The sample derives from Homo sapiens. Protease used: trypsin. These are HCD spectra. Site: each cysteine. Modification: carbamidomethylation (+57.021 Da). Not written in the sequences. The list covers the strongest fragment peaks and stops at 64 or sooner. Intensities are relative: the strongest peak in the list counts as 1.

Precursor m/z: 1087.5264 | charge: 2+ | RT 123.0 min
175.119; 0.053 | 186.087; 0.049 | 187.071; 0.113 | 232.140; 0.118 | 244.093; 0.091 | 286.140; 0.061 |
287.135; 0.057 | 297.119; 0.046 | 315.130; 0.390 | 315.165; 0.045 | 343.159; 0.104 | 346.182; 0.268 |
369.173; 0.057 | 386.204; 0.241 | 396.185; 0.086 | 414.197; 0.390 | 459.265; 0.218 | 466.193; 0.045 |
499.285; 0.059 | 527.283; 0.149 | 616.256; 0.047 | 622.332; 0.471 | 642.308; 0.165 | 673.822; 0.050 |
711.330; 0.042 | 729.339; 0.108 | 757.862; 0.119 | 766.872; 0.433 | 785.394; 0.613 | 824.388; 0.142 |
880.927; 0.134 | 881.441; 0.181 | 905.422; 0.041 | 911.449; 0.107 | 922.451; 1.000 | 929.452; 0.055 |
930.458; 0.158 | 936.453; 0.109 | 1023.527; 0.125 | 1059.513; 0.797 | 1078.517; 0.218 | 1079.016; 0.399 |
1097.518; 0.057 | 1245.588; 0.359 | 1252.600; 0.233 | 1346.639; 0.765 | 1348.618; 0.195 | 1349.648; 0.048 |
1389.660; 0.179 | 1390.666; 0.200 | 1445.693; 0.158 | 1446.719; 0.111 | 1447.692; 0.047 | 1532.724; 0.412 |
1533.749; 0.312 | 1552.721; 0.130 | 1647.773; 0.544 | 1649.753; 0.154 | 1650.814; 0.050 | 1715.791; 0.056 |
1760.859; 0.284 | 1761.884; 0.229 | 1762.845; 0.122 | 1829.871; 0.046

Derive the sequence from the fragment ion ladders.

At charge 2+, a precursor m/z of 1087.5264 gives a neutral mass of 2173.038 Da.

We read the y series from the C-terminus, starting from water plus a proton (19.018):
y1 175.119: +156.101 = R
y2 232.140: +57.021 = G
y3 346.182: +114.042 = N
y4 459.265: +113.083 = L/I
y5 622.332: +163.067 = Y
y6 785.394: +163.062 = Y
y7 922.451: +137.057 = H
y8 1059.513: +137.062 = H
y9 1245.588: +186.075 = W
y10 1346.639: +101.051 = T
y11 1445.693: +99.054 = V
y12 1532.724: +87.031 = S
Difference between MH+ and the last y ion: 641.32 = an unresolved gap

The b-ion series, read from the N-terminus, with a start of 1.007 (one proton):
b ion 186.087: +185.080 = a mass that would fit A + N, or G + Q
b ion 315.130: +129.043 = E
b ion 414.197: +99.067 = V
b ion 527.283: +113.086 = L/I
b ion 642.308: +115.025 = D
b ion 729.339: +87.031 = S
b ion 929.452: +200.113 = a mass that would fit L/I + S, or T + V
b ion 1252.600: +323.148 = a mass that would fit H + W
b ion 1389.660: +137.060 = H
b ion 1552.721: +163.061 = Y
b ion 1715.791: +163.070 = Y

Partial sequence: <185.080>EVLDSVTWHHYYLNGR. Each L may be isoleucine.

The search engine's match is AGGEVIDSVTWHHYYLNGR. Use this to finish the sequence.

The gap of 185.080 is AGG, calculated 185.080.
Calculated mass 2173.034 Da; observed 2173.038 Da.

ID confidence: high
What each peak is:
175.12 y1
186.09 b3
187.07 int GE
232.14 y2
244.09 int GGE
286.14 int GEV
287.14 a4
297.12 b4-H2O
315.13 b4
343.16 int GGEV
346.18 y3
386.20 a5
396.19 b5-H2O
414.20 b5
459.27 y4
499.29 a6
527.28 b6
622.33 y5
642.31 b7
673.82 y10^2+
711.33 b8-H2O
729.34 b8
757.86 y12-H2O^2+
766.87 y12^2+
785.39 y6
824.39 y13^2+
880.93 y14^2+
905.42 y7-NH3
911.45 b10-H2O
922.45 y7
929.45 b10
930.46 y15^2+
1059.51 y8
1078.52 prec-H2O^2+
1079.02 prec-NH3^2+
1097.52 b11-H2O
1245.59 y9
1252.60 b12
1346.64 y10
1389.66 b13
1390.67 b13 iso1
1445.69 y11
1532.72 y12
1552.72 b14
1647.77 y13
1715.79 b15
1760.86 y14